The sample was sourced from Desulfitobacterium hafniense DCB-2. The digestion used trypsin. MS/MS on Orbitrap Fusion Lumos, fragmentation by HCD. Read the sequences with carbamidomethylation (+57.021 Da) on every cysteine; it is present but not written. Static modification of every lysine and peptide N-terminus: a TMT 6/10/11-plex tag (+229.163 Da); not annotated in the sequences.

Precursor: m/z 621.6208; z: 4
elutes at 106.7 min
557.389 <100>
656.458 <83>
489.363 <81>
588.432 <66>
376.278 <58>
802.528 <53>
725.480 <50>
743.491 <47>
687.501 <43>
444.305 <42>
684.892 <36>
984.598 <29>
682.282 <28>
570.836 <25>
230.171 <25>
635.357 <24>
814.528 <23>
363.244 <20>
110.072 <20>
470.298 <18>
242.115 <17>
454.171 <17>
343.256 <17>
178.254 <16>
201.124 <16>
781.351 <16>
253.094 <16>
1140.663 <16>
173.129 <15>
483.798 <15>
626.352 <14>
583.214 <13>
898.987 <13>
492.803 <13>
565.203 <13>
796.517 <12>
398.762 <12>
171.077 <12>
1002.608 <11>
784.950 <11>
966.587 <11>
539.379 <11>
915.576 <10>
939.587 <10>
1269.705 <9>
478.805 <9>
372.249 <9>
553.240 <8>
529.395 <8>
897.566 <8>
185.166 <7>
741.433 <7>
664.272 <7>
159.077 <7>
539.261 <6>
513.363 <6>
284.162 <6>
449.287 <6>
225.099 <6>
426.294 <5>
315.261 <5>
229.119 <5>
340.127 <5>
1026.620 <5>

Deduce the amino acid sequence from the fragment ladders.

Precursor: m/z 621.6208; charge: 4+; neutral mass: 2482.454 Da.

y ladder (C-terminus first), start = water + proton (19.018):
y1 376.278: +357.260 = K(+229.16)
y2 489.363: +113.085 = L/I
y3 588.432: +99.069 = V
y4 687.501: +99.069 = V
y5 802.528: +115.027 = D
y6 939.587: +137.059 = H
y7 1026.620: +87.033 = S
y(n) 1140.663: +114.043 = possibly N, or G + G
y(n) 1269.705: +129.042 = E
From the last y ion up to MH+: 1213.76 = residues not identified by this step

b-ion series, N-terminus onward, starting at 1.007 (a proton):
b1 343.256: +342.249 = L/I with the terminal +229.16
b2 444.305: +101.049 = T
b3 557.389: +113.084 = L/I
b4 656.458: +99.069 = V
b5 743.491: +87.033 = S
b6 814.528: +71.037 = A
b7 915.576: +101.048 = T
b8 1002.608: +87.032 = S

Given the precursor mass, the b ion at 1002.608 and the y ion at 1269.705 break bonds that are 212.16 apart: a mass that would fit L/I + V

What the steps support is LTLVSATS{212.16}E{114.043}SHDVVLK; they leave the rest open. Any L could be I.

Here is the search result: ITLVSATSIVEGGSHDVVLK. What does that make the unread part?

IV accounts for the 212.16 gap (calc. 212.152).
GG accounts for the 114.043 gap (calc. 114.043).
The whole peptide comes to 2482.441 Da, against 2482.454 measured.

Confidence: confident
Ions assigned: 110.072 is Imm-H; 159.077 is SA internal; 173.129 is SI-CO internal; 201.124 is SI internal; 225.099 is SH internal; 229.119 is VE internal; 230.171 is cleaved tag; 253.094 is HD internal; 315.261 is a1; 340.127 is SHD internal; 343.256 is b1; 376.278 is y1; 426.294 is b2-H2O; 444.305 is b2; 470.298 is y6++; 489.363 is y2; 529.395 is a3; 539.379 is b3-H2O; 557.389 is b3; 570.836 is y9++; 588.432 is y3; 626.352 is y10-H2O++; 635.357 is y10++; 656.458 is b4; 684.892 is y11++; 687.501 is y4; 725.480 is b5-H2O; 741.433 is y12++; 743.491 is b5; 784.950 is y13++; 796.517 is b6-H2O; 802.528 is y5; 814.528 is b6; 897.566 is b7-H2O; 898.987 is b16++; 915.576 is b7; 939.587 is y6; 984.598 is b8-H2O; 1002.608 is b8; 1026.620 is y7; 1140.663 is y9; 1269.705 is y10